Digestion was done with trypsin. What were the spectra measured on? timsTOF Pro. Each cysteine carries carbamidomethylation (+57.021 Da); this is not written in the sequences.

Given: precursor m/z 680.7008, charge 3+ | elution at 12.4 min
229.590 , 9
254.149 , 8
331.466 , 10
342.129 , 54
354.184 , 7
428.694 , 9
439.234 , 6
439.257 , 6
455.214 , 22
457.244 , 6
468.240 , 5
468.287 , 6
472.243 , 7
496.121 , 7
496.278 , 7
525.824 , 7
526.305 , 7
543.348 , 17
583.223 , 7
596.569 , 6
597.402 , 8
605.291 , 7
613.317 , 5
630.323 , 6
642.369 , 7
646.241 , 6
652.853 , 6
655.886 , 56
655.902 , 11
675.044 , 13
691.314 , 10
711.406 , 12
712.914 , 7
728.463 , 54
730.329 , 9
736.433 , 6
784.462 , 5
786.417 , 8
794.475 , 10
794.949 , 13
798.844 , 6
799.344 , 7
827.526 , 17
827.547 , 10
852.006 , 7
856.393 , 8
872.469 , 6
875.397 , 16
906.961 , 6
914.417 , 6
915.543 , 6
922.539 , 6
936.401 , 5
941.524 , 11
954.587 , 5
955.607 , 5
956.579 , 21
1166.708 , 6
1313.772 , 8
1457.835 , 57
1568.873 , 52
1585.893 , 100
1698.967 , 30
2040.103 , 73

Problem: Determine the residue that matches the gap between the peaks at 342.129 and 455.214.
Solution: Gap of 113.085 observed, consistent with residue mass 113.084 for leucine or isoleucine (L/I).

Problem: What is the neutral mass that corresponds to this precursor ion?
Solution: Taking the proton mass 1.00728 off the m/z and then multiplying by 3 gives 2039.081 Da.

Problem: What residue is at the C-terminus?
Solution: Lysine, written K.

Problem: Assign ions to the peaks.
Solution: y5 543.348 | y7 +GK 728.463 | y8 +V 827.526 | y9 +E 956.579 | y11 +PL 1166.708 | y13^2 +SG 655.886 | y14 +F 1457.835 | y15 +Q 1585.893 | y16 +I 1698.967 | b3 +DPE 342.129 | b4 +I 455.214 | b6 +QF 730.329 | y15-NH3 1568.873 | b8-H2O 856.393 | precursor 2040.103 | internal PEIQ 468.240 | internal PLEVG 496.278

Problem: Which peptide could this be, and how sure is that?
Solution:
1) DPEIQFSGPLEVGKPVTVK [99%]

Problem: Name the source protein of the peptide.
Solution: Vascular cell adhesion protein 1 (Vcam1, P29533), residues 118 to 136; the same sequence is also encoded elsewhere (other genes: 1).

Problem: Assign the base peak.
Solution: m/z 1585.893, ion y15, the last 15 residues (QFSGPLEVGKPVTVK), charge 1+.